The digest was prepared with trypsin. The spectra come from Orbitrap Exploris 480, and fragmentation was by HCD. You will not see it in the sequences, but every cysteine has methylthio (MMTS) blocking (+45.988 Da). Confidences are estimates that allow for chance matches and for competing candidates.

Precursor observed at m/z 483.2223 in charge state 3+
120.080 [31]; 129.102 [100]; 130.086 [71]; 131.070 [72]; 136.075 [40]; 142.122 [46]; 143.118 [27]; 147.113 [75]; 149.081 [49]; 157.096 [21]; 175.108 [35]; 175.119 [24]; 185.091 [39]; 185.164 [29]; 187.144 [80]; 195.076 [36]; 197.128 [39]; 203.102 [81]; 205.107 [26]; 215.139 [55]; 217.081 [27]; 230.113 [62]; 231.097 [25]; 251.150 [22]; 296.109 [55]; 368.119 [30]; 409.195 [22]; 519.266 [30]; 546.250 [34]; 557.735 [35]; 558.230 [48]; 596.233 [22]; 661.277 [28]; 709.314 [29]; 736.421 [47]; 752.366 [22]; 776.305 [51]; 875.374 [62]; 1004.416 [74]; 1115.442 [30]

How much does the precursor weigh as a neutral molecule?
1446.645 Da, i.e. (m/z − 1.00728) × 3.

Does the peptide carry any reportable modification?
None.

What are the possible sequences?
ITTQEVDDHICK
Chance of being right: 0.99
Runners-up: none found

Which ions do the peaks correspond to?
y1-H2O 129.102 | internal TT 203.102 | a2 187.144 | y1 147.113 | y8 1004.416 | y1-NH3 130.086 | internal TQ 230.113 | y7 875.374 | b2 215.139 | y2 296.109 | y6 776.305 | y9-NH3 2+ 558.230 | b2-H2O 197.128 | internal TT-H2O 185.091 | y9-H2O 2+ 557.735 | internal TT-CO 175.108 | y4 546.250 | internal DDH 368.119 | y9-NH3 1115.442 | y5 661.277 | y3 409.195 | internal HI 251.150